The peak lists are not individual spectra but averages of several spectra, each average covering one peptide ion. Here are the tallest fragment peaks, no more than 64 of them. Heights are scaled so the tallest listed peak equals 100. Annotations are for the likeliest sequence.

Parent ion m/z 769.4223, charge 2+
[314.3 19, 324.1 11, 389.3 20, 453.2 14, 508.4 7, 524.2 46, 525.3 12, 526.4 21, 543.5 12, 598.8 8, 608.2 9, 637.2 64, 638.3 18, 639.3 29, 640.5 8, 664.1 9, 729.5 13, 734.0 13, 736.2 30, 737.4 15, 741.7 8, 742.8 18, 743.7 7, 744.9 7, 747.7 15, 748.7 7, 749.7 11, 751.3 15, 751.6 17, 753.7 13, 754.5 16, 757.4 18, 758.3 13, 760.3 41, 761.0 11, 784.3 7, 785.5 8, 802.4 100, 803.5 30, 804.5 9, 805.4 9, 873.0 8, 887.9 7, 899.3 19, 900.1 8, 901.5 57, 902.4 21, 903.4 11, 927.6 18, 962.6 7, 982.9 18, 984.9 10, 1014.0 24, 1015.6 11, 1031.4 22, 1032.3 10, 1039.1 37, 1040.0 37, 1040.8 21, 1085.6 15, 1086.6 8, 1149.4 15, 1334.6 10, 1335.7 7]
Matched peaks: y7 (802.4), b6 (637.2), y8 (901.5), b5 (524.2), precursor-H2O(2+) (760.3), b7 (736.2), y7 13C (803.5), y6 (639.3), y8 13C (902.4), y5 (526.4), y4 (389.3), b8 (899.3), b6 13C (638.3), y10 (1085.6), b10 (1149.4), b4 (453.2), b5 13C (525.3), y10(2+) (543.5), b3 (324.1), b12 (1334.6), y10 13C (1086.6), y11-H2O(2+) (598.8), y7-NH3 (785.5), y7-H2O (784.3), b12 13C (1335.7)
Peptide call: Q[-17.0265]VLEALVYLHGQGK [0.99]
Mods: cyclisation to pyroglutamate on Q1 | Molecular formula: C71H112N18O20 | Matched intensity: 54% | Bond coverage: 9 of 13 | From protein: Serine/threonine-protein kinase ppk11 (ppk11, O14047) | Protein positions: 110-123 | Order not shown by the fragments: Q1-L3, G11-Q12, G13-K14

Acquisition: Taxonomy: Schizosaccharomyces pombe. Fragmentation by CID. Expect fragment mass errors of up to 0.5 m/z.